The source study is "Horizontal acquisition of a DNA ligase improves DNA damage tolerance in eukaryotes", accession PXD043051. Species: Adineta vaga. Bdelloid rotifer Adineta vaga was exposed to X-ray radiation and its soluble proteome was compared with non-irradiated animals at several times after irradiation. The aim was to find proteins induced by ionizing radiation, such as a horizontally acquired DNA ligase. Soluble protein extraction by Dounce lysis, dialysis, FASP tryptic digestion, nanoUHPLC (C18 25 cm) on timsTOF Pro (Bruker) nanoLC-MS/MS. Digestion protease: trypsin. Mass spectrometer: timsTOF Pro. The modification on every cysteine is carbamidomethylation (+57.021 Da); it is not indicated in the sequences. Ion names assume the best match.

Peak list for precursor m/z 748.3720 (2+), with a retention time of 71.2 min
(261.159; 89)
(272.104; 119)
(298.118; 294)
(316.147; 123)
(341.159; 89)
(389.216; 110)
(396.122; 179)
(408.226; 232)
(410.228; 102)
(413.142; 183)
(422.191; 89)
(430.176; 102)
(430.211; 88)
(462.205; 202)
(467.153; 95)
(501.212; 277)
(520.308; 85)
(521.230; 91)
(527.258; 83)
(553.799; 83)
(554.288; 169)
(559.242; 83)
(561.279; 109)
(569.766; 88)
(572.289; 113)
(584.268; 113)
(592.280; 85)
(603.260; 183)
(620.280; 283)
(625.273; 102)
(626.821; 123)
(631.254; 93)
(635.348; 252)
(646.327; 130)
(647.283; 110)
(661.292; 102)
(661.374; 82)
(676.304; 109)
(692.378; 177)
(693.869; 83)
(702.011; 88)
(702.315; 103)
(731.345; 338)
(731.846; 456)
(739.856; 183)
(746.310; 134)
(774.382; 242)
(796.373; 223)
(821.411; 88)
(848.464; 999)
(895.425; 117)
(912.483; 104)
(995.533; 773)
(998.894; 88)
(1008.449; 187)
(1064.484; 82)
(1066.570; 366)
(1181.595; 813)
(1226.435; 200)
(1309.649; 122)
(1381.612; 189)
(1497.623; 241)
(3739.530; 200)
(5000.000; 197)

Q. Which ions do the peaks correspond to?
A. 261.159 is y3, 408.226 is y4, 635.348 is y7, 692.378 is y8, 848.464 is y10, 995.533 is y11, 1066.570 is y12, 1181.595 is y13, 1309.649 is y14, 430.176 is b3, 501.212 is b4, 646.327 is y14-H2O^2, 298.118 is b2-NH3, 413.142 is b3-NH3, 631.254 is b5-NH3, 739.856 is precursor-NH3^2

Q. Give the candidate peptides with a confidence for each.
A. WQDAFVGGGGLFGGK [near certain, 99%]

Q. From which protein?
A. BRO1 domain-containing protein (XAT740_LOCUS44689, A0A815YN36, Adineta ricciae), residues 92 to 106.

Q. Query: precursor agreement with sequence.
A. The computed m/z is 748.3701; the error is therefore +2.6 ppm.

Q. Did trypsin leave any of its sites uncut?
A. No missed sites.